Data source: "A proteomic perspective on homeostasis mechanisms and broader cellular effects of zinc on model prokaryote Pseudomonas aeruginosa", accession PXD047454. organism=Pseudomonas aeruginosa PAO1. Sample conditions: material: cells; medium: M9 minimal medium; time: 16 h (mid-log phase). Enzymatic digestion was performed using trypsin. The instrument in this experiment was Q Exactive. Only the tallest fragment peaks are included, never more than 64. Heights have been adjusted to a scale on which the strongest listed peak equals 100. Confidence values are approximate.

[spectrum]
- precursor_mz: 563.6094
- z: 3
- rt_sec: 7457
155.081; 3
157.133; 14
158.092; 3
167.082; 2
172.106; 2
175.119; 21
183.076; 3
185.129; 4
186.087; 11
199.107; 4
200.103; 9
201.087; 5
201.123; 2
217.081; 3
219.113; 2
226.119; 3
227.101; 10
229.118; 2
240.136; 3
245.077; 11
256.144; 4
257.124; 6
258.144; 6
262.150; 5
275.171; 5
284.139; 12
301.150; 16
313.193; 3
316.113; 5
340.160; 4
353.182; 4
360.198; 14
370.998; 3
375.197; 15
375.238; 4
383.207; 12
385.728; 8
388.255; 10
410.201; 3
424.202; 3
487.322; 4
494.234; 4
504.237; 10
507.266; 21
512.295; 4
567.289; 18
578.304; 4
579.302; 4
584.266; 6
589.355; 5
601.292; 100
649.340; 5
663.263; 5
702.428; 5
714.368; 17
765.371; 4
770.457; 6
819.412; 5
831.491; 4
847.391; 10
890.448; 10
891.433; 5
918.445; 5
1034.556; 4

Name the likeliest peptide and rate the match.
ALDEAEFAQLPEAER, almost certain, 99%

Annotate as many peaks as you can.
mz,ion
157.133,a2
158.092,y1-NH3
172.106,internal-AQ-CO
175.119,y1
183.076,internal-EA-H2O
185.129,b2
199.107,internal-PE-CO
200.103,internal-AQ
201.087,internal-EA
201.123,internal-LD-CO
217.081,internal-DE-CO
219.113,internal-FA
227.101,internal-PE
229.118,internal-LD
245.077,internal-DE
301.150,y5^2
316.113,internal-DEA
375.197,y3
504.237,y4
584.266,y5-NH3
601.292,y5
714.368,y6
847.391,b8

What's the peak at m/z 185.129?
That peak, m/z 185.129, is b2: the first 2 residues (AL), charge 1+.

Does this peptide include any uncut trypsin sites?
Count: 0.